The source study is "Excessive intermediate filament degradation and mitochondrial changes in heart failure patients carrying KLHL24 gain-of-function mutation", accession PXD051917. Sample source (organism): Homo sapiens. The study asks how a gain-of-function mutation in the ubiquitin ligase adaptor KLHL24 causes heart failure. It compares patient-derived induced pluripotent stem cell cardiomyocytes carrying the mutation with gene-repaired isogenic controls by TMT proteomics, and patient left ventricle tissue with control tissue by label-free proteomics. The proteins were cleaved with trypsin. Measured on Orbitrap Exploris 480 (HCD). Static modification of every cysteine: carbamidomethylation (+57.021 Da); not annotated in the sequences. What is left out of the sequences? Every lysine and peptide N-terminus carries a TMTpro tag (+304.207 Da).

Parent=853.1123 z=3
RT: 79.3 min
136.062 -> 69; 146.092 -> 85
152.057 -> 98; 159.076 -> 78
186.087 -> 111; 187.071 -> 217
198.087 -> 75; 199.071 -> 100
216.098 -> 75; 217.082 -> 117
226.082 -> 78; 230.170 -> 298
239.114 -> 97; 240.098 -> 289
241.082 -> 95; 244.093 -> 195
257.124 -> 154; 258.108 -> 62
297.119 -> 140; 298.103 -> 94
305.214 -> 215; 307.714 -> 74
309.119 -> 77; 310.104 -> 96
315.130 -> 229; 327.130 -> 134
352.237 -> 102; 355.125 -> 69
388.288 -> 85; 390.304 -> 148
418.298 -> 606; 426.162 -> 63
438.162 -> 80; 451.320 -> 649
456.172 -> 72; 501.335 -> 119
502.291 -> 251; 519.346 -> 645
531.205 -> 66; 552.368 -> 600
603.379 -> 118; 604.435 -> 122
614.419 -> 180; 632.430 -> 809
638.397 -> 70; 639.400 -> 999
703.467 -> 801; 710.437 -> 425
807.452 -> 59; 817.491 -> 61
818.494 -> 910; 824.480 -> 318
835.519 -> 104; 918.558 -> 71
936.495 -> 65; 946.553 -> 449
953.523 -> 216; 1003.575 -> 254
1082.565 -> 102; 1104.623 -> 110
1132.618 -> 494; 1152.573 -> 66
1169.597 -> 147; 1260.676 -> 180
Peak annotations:
451.32: y1
552.37: y2
639.40: y3
710.44: y4
824.48: y5
953.52: y6
1082.57: y7
1169.60: y8
418.30: b1
519.35: b2
632.43: b3
703.47: b4
818.49: b5
946.55: b6
1003.58: b7
1132.62: b8
1260.68: b9
807.45: y5-NH3
936.50: y6-NH3
1152.57: y8-NH3
501.34: b2-H2O
614.42: b3-H2O
390.30: a1
604.44: a3
918.56: a6
1104.62: a8
159.08: internal AS
186.09: internal QG
187.07: internal AD
198.09: internal QS-H2O
199.07: internal SE-H2O
216.10: internal QS
217.08: internal SE
240.10: internal EQ-H2O
244.09: internal DQ
257.12: internal QQ
258.11: internal EQ
315.13: internal ADQ
305.21: cleaved tag
Likeliest peptide: ITIADQGEQQSEENASTK (prob. 99%)
Modifications: only the fixed ones
Chemical formula: C94[13C]14H179N25[15N]4O41
Theoretical neutral mass: 2556.3164 Da
Mass error: -0.5 ppm
Bond coverage: 17 of 17
Neutral mass: 2556.315 Da